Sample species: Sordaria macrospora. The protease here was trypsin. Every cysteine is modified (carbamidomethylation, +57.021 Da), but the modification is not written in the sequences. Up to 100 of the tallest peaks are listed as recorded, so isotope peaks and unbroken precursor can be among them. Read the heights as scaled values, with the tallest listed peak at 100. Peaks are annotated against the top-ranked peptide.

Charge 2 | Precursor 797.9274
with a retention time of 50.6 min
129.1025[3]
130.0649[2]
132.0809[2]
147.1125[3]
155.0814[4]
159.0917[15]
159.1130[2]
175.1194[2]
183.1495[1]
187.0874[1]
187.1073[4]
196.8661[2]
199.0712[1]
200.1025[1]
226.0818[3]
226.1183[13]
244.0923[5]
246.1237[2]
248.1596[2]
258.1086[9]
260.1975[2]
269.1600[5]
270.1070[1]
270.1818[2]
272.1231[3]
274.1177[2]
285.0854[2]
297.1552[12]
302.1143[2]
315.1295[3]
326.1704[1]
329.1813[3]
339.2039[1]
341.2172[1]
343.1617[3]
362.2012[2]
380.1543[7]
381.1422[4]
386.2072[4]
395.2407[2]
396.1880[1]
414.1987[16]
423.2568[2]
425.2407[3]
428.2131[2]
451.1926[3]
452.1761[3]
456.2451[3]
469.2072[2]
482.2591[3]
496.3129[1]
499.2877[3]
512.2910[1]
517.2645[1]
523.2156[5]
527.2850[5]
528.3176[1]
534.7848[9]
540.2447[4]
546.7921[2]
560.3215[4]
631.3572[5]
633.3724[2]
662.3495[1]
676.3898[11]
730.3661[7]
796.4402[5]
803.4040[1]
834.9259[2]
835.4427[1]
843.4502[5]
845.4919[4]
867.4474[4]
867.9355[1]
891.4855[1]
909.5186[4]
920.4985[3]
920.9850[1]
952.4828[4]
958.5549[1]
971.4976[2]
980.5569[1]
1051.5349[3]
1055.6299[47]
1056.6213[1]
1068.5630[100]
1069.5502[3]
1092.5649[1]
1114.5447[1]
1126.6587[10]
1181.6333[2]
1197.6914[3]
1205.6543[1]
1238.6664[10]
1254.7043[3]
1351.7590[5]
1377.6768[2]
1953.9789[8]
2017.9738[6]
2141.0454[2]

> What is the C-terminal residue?
K (lysine).

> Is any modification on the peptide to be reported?
No modifications to list.

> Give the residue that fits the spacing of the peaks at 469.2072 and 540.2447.
Delta = 71.0375; match: alanine (A) (residue mass 71.0371).

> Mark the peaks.
  147.1125 y1 +K
  260.1975 y2 +I
  423.2568 y3 +Y
  560.3215 y4 +H
  631.3572 y5 +A
  845.4919 y7 +TI
  958.5549 y8 +L
  1055.6299 y9 +P
  528.3176 y9²⁺
  1126.6587 y10 +A
  1197.6914 y11 +A
  1254.7043 y12 +G
  1351.7590 y13 +P
  676.3898 y13²⁺
  244.0923 b2 +EN
  469.2072 b5 +PGA
  540.2447 b6 +A
  129.1025 y1-H2O
  226.0818 b2-H2O
  380.1543 b4-H2O
  381.1422 b4-NH3
  451.1926 b5-H2O
  452.1761 b5-NH3
  523.2156 b6-NH3
  200.1025 GAA internal
  226.1183 PGA internal
  297.1552 PGAA internal
  496.3129 PLTIA internal
  633.3724 PLTIAH internal

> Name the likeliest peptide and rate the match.
ENPGAAPLTIAHYIK
Posterior probability: 90%

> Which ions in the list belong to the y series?
y1, y2, y3, y4, y5, y7, y8, y9, y10, y11, y12 and y13.

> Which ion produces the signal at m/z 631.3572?
The ion observed at m/z 631.3572 is y5. It represents the last 5 residues (AHYIK), charge 1+.

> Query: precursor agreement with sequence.
Since the calculated m/z is 797.9330, the error works out to -7.0 ppm.